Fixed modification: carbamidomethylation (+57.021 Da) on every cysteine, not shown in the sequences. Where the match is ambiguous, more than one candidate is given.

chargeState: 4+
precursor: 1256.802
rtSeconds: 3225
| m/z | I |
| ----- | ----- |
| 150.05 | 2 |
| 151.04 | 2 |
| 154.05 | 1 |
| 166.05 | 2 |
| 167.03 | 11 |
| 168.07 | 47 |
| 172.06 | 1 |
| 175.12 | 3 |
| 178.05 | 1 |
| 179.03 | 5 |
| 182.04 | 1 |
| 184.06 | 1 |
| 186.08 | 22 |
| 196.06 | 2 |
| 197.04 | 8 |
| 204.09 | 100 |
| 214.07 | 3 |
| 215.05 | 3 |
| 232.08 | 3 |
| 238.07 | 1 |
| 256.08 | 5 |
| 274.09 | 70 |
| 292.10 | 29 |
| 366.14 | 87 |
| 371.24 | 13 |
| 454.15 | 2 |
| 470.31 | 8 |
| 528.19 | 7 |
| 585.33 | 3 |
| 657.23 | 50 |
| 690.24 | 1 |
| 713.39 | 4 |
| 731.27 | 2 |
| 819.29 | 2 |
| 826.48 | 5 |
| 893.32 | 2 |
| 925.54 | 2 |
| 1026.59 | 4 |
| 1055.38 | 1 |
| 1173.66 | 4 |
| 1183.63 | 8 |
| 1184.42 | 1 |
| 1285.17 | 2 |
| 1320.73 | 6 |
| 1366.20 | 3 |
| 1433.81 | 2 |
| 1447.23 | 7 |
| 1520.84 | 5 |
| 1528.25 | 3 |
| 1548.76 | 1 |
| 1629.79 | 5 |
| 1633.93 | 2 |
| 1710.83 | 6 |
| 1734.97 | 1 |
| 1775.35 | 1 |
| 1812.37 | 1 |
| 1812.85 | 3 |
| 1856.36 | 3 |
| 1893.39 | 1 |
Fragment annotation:
175.12: y1
371.24: y3
470.31: y4
585.33: y5
713.39: y6
826.48: y7
925.54: y8
1026.59: y9
1173.66: y10
1320.73: y11
1433.81: y12
1520.84: y13
1633.93: y14
1734.97: y15
168.07: oxonium HexNAc-2H2O
186.08: oxonium HexNAc-H2O
204.09: oxonium HexNAc
274.09: oxonium NeuAc-H2O
292.10: oxonium NeuAc
366.14: oxonium HexHexNAc
528.19: oxonium Hex2HexNAc
657.23: oxonium HexHexNAcNeuAc
1183.63: Y1^2+
1285.17: Y2^2+
1366.20: Y3^2+
1447.23: Y4^2+
1528.25: Y5^2+
Proposed peptide: VSN[Glycan:HexNAc5Hex6NeuAc3]QTLSLFFTVLQDVPVR (0.90)
PTMs: an N-glycan of composition HexNAc5Hex6NeuAc3 on N3 | Chemical formula: C208H335N33O108 | Cleavages seen: 14 of 18 | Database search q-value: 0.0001

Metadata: Experimental condition: material: plasma. Enzyme used for proteolysis: trypsin. Precursor fragmentation: HCD.